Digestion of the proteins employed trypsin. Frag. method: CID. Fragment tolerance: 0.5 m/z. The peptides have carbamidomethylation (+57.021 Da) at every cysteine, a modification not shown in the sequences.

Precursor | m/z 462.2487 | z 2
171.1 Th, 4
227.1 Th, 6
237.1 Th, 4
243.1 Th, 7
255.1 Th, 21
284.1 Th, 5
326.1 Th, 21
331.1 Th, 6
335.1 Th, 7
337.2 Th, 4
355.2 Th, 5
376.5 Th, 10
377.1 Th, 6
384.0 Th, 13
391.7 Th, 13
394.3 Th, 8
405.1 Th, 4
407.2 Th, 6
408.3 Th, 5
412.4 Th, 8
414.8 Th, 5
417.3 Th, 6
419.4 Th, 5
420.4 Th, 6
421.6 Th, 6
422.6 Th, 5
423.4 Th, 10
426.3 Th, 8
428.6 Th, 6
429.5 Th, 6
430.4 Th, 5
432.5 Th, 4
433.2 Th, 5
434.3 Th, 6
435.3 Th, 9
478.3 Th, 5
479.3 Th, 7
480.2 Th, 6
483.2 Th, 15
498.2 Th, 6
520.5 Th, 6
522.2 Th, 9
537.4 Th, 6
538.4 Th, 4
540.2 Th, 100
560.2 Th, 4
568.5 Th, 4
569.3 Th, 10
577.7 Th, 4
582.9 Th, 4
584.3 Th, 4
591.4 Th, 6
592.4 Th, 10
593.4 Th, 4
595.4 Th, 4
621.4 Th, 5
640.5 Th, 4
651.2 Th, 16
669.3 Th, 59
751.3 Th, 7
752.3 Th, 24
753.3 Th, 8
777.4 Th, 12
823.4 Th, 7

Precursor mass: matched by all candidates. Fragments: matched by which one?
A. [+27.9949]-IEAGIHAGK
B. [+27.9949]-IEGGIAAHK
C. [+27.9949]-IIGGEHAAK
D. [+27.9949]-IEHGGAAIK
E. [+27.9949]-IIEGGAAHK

E.

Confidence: probable, 90%
Peak identities:
227.1 → a2+
237.1 → b2-H2O+
255.1 → b2+
284.1 → y2+
326.1 → y7-H2O++
337.2 → y3-H2O+
355.2 → y3+
391.7 → y8++
426.3 → y4+
483.2 → y5+
498.2 → b5+
540.2 → y6+
569.3 → b6+
651.2 → y7-H2O+
669.3 → y7+
777.4 → b8+